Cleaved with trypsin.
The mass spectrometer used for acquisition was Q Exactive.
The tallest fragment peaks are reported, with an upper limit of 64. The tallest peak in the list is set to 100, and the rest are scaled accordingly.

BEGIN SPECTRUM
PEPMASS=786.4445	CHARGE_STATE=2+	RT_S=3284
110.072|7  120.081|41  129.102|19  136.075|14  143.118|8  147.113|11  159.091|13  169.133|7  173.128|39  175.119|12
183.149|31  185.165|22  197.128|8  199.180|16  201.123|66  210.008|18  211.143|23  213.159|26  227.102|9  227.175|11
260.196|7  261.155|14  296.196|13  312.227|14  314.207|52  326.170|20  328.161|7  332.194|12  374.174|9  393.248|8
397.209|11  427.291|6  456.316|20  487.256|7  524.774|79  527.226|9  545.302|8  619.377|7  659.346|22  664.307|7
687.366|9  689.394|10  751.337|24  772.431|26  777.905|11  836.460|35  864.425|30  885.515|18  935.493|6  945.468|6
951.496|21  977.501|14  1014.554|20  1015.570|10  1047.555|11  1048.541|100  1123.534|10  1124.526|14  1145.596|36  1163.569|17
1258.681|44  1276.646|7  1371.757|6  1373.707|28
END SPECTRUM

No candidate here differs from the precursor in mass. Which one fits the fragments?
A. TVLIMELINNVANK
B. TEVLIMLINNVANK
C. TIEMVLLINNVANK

Answer: A
The number of matched b and y ions is 14 for A, 8 for B and 8 for C.

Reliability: 99%
Peak identities:
- 147.113: y1
- 261.155: y2
- 332.194: y3
- 545.302: y5
- 659.346: y6
- 772.431: y7
- 885.515: y8
- 1014.554: y9
- 1145.596: y10
- 1258.681: y11
- 1371.757: y12
- 201.123: b2
- 314.207: b3
- 427.291: b4
- 129.102: y1-H2O
- 296.196: b3-H2O
- 173.128: a2
- 328.161: internal-NNV
- 374.174: internal-IME
- 487.256: internal-LIME
Probable second peptide in the scan: QAPLDALLSEMTGAR (2+, m/z 786.91): y1 175.119, y6 664.307, y7 751.337, y8 864.425, y9 977.501, y10 1048.541, y11 1163.569, y13 1373.707